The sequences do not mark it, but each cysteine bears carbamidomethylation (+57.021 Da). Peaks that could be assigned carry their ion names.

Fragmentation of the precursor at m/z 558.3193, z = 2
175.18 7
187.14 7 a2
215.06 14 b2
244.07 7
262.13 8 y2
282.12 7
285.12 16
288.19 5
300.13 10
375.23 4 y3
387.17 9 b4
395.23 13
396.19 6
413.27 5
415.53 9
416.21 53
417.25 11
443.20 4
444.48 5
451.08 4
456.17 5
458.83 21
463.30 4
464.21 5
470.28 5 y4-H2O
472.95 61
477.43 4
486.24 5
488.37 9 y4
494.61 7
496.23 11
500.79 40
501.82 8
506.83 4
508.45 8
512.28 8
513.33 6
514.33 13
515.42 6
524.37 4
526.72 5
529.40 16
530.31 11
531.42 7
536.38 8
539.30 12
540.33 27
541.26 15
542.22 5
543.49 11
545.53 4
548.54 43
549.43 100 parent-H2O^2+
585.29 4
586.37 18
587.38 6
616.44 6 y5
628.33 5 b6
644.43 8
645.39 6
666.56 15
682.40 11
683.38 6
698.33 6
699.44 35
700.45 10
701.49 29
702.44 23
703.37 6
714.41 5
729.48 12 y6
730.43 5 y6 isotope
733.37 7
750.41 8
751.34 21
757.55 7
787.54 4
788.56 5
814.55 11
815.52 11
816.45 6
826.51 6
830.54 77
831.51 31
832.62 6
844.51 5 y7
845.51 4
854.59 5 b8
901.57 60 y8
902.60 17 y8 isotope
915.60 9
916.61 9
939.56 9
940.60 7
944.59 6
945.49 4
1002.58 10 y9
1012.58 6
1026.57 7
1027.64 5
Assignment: LTGDLQLLDK, very strong, 99%
Calculated monoisotopic mass: 1114.6234 Da
Error: +0.6 ppm
Explained intensity: 22%
Backbone bonds with an ion: 8 of 9
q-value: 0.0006
Species: Thermaerobacillus caldiproteolyticus

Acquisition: Taxon: Thermaerobacillus caldiproteolyticus. Secreted proteases of a thermophilic deep-sea hydrothermal vent bacterium were surveyed to understand its role in organic nitrogen degradation. The strain was grown in casein medium and the culture supernatant proteome was analysed in a single run. Experimental condition: strain: 1A02591; material: culture supernatant (secretome); medium: casein medium (0.3% casein, 0.2% yeast extract, artificial seawater, pH 7.5); time: 12 h growth at 55°C; extract: TCA/acetone precipitated proteins, trypsin digest; genome: JAEILW000000000. The digest was prepared with trypsin. Run on LTQ Orbitrap Elite, fragmented with CID. Low-resolution MS/MS; allow 0.5 m/z on fragment masses.